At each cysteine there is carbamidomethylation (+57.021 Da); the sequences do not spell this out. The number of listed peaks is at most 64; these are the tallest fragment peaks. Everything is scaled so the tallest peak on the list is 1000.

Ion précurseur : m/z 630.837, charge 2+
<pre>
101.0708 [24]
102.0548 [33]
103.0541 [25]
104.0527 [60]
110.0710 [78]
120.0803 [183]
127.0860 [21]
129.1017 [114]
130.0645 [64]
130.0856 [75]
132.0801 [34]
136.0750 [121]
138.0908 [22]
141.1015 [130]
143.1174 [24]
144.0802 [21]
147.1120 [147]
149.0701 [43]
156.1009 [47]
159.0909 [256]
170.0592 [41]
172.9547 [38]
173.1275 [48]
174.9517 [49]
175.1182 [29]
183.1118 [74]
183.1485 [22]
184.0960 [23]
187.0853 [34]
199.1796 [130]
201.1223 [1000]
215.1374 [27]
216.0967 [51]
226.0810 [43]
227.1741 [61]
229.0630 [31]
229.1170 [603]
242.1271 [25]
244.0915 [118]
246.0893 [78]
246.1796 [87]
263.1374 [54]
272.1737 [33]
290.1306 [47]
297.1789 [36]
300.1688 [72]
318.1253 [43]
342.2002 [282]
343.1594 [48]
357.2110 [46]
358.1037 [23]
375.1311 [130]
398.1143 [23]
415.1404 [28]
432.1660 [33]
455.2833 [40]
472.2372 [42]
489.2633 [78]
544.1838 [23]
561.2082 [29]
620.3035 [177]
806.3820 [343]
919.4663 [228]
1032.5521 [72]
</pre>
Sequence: DLLLWMNEVK
Confidence in the match: 0.99
Modified residues: none
Chemical formula: C58H93N13O16S
Calculated monoisotopic mass: 1259.6584 Da
Bond coverage: 7 of 9
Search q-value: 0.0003
Peaks accounted for:
<pre>
101.0708 [24] n/a
102.0548 [33] imm(E)
103.0541 [25] n/a
104.0527 [60] imm(M)
110.0710 [78] n/a
120.0803 [183] n/a
127.0860 [21] n/a
129.1017 [114] y1-H2O
130.0645 [64] n/a
130.0856 [75] y1-NH3
132.0801 [34] n/a
136.0750 [121] n/a
138.0908 [22] n/a
141.1015 [130] n/a
143.1174 [24] n/a
144.0802 [21] n/a
147.1120 [147] y1
149.0701 [43] n/a
156.1009 [47] n/a
159.0909 [256] imm(W)
170.0592 [41] n/a
172.9547 [38] n/a
173.1275 [48] n/a
174.9517 [49] n/a
175.1182 [29] n/a
183.1118 [74] n/a
183.1485 [22] n/a
184.0960 [23] n/a
187.0853 [34] n/a
199.1796 [130] int(LL-CO)
201.1223 [1000] a2
215.1374 [27] n/a
216.0967 [51] int(NE-CO)
226.0810 [43] int(NE-H2O)
227.1741 [61] int(LL)
229.0630 [31] n/a
229.1170 [603] b2
242.1271 [25] n/a
244.0915 [118] int(NE)
246.0893 [78] int(MN)
246.1796 [87] y2
263.1374 [54] n/a
272.1737 [33] int(LW-CO)
290.1306 [47] int(WM-CO)
297.1789 [36] n/a
300.1688 [72] int(LW)
318.1253 [43] int(WM)
342.2002 [282] b3
343.1594 [48] int(NEV)
357.2110 [46] y3-H2O
358.1037 [23] n/a
375.1311 [130] int(MNE)
398.1143 [23] n/a
415.1404 [28] n/a
432.1660 [33] int(WMN)
455.2833 [40] b4
472.2372 [42] y4-NH3
489.2633 [78] y4
544.1838 [23] n/a
561.2082 [29] int(WMNE)
620.3035 [177] y5
806.3820 [343] y6
919.4663 [228] y7
1032.5521 [72] y8
</pre>

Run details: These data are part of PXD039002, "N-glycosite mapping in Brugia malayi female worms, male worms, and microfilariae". The analysed material came from Brugia malayi. Recorded for this sample: material: microfilariae; time: microfilariae; treatment: PNGase F deglycosylation in 18O water; extract: total tryptic peptides (no enrichment). The digestion used trypsin. Acquired on Q Exactive with HCD.